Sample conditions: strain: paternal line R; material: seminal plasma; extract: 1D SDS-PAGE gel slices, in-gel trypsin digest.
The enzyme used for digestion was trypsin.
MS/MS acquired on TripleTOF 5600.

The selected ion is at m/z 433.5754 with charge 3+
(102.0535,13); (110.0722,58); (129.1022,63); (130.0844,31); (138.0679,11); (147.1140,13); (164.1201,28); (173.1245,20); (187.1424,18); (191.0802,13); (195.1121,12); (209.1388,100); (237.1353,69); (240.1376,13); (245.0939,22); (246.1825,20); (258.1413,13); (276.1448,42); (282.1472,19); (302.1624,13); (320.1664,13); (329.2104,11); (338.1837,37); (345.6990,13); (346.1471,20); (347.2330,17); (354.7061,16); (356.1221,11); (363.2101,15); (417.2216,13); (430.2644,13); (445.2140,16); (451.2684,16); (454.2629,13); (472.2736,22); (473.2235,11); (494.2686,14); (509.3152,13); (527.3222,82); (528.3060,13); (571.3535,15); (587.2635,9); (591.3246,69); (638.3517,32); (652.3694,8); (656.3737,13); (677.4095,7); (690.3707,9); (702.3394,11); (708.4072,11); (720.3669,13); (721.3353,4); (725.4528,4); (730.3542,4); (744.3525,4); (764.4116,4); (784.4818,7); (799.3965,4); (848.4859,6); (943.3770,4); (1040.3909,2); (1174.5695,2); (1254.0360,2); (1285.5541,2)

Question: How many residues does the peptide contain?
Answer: 11 residues in total.

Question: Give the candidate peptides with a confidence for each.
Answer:
1. HVTLKEPM[+15.9949]TVK: very high

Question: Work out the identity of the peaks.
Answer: {"a2": 209.1388, "y5-CH4SO": 527.3222, "y5": 591.3246, "b2": 237.1353, "y1-H2O": 129.1022, "H immonium": 110.0722, "b3": 338.1837, "y1-NH3": 130.0844, "y8-H2O(2+)": 472.2736, "y2": 246.1825, "internal PM[+15.9949]T": 346.1471, "y3": 347.2330, "b4": 451.2684, "b6(2+)": 354.7061, "internal PM[+15.9949]TV": 445.2140, "y4": 494.2686, "y6": 720.3669, "y1": 147.1140, "b3-H2O": 320.1664, "b6-H2O(2+)": 345.6990, "b6": 708.4072, "y6-H2O": 702.3394}

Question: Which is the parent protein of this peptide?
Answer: Beta-2-microglobulin (B2M, P01885), residues 84 to 94.

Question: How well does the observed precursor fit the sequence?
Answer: A theoretical m/z of 433.5761 puts the error at -1.6 ppm.